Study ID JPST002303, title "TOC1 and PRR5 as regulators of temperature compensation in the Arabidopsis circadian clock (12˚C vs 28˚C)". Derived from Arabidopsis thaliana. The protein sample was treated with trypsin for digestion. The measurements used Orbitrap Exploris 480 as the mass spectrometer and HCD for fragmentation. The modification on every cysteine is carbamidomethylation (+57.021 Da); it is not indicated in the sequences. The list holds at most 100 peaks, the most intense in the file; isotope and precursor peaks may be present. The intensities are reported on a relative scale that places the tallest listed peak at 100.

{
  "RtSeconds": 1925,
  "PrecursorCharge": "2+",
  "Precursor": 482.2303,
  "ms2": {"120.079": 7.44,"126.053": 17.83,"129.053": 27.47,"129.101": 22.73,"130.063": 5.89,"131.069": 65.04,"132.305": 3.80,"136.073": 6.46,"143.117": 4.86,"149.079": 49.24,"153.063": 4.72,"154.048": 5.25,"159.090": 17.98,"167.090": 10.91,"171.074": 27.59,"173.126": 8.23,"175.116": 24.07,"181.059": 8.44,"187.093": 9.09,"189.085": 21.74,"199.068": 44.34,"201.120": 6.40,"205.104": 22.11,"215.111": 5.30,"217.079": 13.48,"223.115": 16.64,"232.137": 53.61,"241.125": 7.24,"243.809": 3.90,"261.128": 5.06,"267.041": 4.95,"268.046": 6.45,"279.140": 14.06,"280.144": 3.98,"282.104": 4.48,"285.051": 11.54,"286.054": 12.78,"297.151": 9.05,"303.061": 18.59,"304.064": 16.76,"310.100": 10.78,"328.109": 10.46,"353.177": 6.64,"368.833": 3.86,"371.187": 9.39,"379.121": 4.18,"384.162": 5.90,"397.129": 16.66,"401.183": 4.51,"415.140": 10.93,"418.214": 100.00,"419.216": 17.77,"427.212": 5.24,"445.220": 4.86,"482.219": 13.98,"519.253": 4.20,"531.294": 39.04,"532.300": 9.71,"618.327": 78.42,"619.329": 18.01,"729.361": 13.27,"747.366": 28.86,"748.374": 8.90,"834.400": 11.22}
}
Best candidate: ESESLWGR 99%
Mods: none
Formula: C41H62N12O15
Theoretical neutral mass: 962.4458 Da
Mass error: +0.3 ppm
Explained intensity: 51%
Cleavages seen: 7 of 7
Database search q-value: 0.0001
Protein match: Photosystem II protein D1 (psbA, P83755)
Protein's organism: Arabidopsis thaliana
Residues the ladder does not order: none
Assigned peaks: 159.090 -> immonium W; 173.126 -> int(SL-CO); 175.116 -> y1; 189.085 -> a2; 199.068 -> b2-H2O; 201.120 -> int(SL); 215.111 -> y2-NH3; 217.079 -> b2; 232.137 -> y2; 328.109 -> b3-H2O; 415.140 -> b4-H2O; 418.214 -> y3; 419.216 -> y3 13C; 531.294 -> y4; 532.300 -> y4 13C; 618.327 -> y5; 619.329 -> y5 13C; 729.361 -> y6-H2O; 747.366 -> y6; 748.374 -> y6 13C; 834.400 -> y7